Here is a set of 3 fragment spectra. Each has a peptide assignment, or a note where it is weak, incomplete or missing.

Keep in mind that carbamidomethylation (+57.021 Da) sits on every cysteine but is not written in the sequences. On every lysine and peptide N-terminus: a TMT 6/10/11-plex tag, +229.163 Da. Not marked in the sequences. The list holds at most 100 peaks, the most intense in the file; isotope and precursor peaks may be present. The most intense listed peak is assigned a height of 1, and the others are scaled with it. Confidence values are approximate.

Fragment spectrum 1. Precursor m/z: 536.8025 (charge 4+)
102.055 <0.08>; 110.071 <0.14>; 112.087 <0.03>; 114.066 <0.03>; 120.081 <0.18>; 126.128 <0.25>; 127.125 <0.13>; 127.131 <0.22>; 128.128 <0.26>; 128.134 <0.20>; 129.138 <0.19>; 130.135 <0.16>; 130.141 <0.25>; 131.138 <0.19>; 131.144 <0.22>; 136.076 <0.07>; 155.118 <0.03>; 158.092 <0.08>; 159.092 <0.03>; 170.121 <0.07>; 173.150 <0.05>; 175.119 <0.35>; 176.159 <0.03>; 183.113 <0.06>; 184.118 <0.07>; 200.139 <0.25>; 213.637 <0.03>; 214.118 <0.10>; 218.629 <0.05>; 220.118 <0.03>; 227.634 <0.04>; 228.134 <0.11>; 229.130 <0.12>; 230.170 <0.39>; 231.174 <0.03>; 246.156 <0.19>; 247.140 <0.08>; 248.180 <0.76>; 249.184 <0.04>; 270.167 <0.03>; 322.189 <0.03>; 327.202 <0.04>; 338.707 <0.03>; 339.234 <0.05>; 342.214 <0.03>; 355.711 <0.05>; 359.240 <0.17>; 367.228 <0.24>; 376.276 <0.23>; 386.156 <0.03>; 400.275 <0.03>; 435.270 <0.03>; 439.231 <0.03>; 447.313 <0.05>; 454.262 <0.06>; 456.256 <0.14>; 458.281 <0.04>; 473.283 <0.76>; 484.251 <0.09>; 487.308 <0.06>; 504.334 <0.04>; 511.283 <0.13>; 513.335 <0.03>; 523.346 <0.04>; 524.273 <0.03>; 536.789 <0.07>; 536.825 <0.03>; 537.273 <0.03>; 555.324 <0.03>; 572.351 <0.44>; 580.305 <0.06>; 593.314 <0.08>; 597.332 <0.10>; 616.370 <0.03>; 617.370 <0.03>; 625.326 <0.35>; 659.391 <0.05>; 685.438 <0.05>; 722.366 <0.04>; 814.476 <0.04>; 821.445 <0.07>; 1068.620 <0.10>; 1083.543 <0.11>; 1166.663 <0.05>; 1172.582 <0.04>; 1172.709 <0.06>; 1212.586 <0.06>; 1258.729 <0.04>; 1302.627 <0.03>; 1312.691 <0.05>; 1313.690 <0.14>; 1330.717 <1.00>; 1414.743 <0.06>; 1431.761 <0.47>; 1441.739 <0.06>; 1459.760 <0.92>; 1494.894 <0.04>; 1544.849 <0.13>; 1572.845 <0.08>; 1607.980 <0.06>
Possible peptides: not identified

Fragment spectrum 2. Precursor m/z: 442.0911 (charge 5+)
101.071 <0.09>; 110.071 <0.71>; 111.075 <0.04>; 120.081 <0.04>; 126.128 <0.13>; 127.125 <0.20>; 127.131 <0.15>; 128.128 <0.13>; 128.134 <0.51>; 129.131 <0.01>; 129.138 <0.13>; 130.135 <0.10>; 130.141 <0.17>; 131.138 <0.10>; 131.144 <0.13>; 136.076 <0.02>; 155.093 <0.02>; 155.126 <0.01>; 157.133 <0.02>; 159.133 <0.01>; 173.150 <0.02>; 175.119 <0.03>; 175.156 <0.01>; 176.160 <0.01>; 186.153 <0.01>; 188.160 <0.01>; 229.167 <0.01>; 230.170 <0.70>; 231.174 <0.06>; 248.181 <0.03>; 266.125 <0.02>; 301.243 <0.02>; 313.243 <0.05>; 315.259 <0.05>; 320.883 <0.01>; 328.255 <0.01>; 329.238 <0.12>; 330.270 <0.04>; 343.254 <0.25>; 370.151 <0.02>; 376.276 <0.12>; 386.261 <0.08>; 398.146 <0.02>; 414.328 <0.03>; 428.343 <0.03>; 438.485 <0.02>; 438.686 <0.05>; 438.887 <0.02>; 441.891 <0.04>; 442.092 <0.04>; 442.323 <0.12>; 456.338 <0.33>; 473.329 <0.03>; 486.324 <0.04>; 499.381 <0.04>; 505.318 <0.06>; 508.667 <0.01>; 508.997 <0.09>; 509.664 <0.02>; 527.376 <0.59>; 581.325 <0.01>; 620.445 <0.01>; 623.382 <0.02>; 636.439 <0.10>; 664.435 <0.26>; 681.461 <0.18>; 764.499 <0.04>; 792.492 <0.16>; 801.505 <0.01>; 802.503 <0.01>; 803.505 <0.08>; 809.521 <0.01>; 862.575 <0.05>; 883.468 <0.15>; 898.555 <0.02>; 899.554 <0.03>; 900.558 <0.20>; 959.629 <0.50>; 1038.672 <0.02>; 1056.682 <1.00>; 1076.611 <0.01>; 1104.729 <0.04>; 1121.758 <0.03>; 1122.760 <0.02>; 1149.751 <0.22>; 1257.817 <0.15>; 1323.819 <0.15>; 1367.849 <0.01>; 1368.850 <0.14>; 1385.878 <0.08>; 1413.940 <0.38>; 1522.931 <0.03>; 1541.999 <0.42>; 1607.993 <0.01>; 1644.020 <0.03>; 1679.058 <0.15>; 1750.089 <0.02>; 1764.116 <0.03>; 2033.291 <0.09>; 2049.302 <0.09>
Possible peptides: unidentified

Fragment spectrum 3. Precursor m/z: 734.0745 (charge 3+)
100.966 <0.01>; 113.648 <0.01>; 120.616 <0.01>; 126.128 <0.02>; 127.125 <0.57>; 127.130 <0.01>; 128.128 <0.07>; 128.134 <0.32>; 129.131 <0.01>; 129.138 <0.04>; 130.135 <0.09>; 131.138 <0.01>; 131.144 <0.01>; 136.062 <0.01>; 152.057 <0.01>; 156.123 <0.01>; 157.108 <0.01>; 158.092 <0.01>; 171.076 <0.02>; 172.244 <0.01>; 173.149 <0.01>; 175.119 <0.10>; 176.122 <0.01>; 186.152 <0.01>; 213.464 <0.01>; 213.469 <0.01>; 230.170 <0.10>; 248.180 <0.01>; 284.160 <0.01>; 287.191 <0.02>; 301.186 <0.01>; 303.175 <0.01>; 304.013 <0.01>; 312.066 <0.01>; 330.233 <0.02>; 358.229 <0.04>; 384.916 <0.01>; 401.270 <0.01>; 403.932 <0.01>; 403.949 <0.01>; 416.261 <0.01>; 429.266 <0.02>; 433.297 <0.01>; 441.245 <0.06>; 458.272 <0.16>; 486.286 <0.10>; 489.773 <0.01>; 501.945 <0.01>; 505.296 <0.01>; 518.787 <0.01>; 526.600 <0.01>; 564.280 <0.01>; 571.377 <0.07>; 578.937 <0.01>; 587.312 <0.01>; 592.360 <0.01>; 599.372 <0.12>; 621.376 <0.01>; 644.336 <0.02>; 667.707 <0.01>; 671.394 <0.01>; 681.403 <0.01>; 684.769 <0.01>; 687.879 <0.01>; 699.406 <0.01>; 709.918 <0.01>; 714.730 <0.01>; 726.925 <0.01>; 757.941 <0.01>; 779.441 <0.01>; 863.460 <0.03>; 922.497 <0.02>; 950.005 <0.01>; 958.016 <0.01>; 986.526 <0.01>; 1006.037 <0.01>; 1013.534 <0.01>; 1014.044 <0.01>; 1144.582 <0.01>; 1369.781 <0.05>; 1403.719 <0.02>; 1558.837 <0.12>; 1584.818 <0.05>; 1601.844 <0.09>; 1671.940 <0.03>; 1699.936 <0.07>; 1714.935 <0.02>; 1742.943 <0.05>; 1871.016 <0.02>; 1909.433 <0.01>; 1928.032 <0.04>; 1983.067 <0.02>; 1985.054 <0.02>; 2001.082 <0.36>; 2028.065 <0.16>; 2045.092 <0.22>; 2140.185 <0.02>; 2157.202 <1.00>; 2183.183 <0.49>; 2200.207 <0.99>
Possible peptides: unassigned

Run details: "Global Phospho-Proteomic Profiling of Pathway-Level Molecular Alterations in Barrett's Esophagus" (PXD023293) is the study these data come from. Source species: Homo sapiens. Protease for the digest: trypsin. Acquisition was done on Q Exactive HF-X. Multiply charged fragments may be listed at their singly charged m/z, since the data were charge-deconvoluted.